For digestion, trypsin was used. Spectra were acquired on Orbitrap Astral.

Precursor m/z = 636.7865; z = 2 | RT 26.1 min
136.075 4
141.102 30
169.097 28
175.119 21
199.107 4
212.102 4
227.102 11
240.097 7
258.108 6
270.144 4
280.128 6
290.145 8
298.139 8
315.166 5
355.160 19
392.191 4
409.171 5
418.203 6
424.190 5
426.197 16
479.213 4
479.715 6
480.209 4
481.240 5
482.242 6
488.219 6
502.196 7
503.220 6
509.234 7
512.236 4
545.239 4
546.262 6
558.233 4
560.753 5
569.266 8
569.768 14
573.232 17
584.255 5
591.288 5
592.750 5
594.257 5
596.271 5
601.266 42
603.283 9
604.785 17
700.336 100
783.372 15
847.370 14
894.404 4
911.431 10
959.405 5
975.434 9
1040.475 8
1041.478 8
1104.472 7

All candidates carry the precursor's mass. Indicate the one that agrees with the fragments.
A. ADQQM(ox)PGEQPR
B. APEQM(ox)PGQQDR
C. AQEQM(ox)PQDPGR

The peptide is APEQM(ox)PGQQDR (B). Matched b and y ions: 3 for A, 16 for B and 2 for C.

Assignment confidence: very high
Fragment annotation: 175.119 y(1), 290.145 y(2), 418.203 y(3), 546.262 y(4), 603.283 y(5), 700.336 y(6), 847.370 y(7), 424.190 y(7)^2, 975.434 y(8), 488.219 y(8)^2, 1104.472 y(9), 601.266 y(10)^2, 169.097 b(2), 298.139 b(3), 426.197 b(4), 573.232 b(5), 783.372 y(7)-CH4SO, 392.191 y(7)-CH4SO^2, 911.431 y(8)-CH4SO, 479.213 y(8)-H2O^2, 1040.475 y(9)-CH4SO, 569.266 y(10)-CH4SO^2, 592.750 y(10)-NH3^2, 280.128 b(3)-H2O, 409.171 b(4)-NH3, 509.234 b(5)-CH4SO, 141.102 a(2), 270.144 a(3), 545.239 a(5), 604.785 precursor-CH4SO^2, 199.107 int. PE-CO, 227.102 int. PE, 240.097 int. EQ-H2O, 258.108 int. EQ, 355.160 int. PEQ, 502.196 int. PEQM(ox), 1041.478 y(9)-CH4SO M+1